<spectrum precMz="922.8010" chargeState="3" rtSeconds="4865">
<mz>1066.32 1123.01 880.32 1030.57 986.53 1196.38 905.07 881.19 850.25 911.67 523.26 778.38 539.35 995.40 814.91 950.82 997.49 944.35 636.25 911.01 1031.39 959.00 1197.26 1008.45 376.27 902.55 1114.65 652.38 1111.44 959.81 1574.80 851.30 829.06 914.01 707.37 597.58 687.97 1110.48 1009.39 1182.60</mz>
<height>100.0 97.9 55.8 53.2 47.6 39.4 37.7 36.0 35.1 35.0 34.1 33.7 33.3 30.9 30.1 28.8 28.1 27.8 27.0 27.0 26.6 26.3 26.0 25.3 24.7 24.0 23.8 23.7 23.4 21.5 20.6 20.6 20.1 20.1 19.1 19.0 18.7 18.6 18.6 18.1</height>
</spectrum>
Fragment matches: y1 376.27; y2 523.26; y3 636.25; y4 707.37; y5 778.38; b13++ 814.91; b14++ 880.32; b17++ 995.40; b18++ 1030.57; b19++ 1066.32; b20++ 1123.01; b21++ 1196.38
Assignment: [TMT6plex]-THSYGTAAMGC[Carbamidomethyl]VYMGTAAALFK[TMT6plex] [highly likely, 90%]
PTMs: a TMT 6/10/11-plex tag on the N-terminus, carbamidomethylation on C11 and a TMT 6/10/11-plex tag on K22
Calculated monoisotopic mass: 2765.3745 Da
Explained intensity: 43%
Bonds covered: 7 of 21
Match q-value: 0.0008
Protein: NADH dehydrogenase [ubiquinone] 1 alpha subcomplex subunit 11 (Ndufa11, Q9D8B4)

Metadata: The sample comes from Mus musculus. The sample: material: liver; strain: Collaborative Cross inbred strains (mixed); mixed: 10 Collaborative Cross mice of both sexes plus pooled reference channel. Digestion enzyme: trypsin. The mass spectrometer used was Orbitrap Fusion Lumos, with CID as the fragmentation method. Fragment masses are of low resolution, good to about 0.5 m/z.